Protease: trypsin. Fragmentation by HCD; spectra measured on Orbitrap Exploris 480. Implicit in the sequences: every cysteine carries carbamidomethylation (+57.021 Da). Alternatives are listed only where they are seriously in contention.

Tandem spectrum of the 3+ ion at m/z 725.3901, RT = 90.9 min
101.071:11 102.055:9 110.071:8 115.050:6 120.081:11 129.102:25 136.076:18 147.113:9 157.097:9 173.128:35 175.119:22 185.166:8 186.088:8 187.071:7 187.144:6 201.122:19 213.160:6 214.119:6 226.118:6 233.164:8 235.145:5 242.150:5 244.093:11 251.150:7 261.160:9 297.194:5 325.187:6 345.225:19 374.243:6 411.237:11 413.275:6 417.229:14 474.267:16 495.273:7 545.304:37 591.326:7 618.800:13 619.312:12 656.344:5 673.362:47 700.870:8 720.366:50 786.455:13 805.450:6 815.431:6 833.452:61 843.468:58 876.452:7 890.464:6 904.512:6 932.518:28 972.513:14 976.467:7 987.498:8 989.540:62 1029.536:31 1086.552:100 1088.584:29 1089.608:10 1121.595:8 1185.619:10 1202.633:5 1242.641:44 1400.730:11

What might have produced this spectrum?
IHSGPVELVGVGGEGLQAEGLR 99%

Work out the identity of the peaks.
immonium Q (101.071) | immonium E (102.055) | immonium H (110.071) | internal-GG (115.050) | internal-VG-CO (129.102) | internal-VG (157.097) | y1 (175.119) | internal-LV-CO (185.166) | internal-GE (187.071) | internal-LV (213.160) | internal-GVG (214.119) | internal-LQ (242.150) | internal-GGE (244.093) | b2 (251.150) | y3 (345.225) | b8++ (417.229) | y4 (474.267) | b10++ (495.273) | y5 (545.304) | b6 (591.326) | y6 (673.362) | b7 (720.366) | a8 (805.450) | b17++ (815.431) | b8 (833.452) | y8 (843.468) | b9 (932.518) | y9 (972.513) | b10 (989.540) | y10 (1029.536) | y11 (1086.552) | y12 (1185.619) | y13 (1242.641)

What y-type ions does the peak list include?
y1, y3, y4, y5, y6, y8, y9, y10, y11, y12 and y13.

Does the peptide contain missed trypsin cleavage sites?
None present.

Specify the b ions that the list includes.
b2, b6, b7, b8, b9, b10 and b17.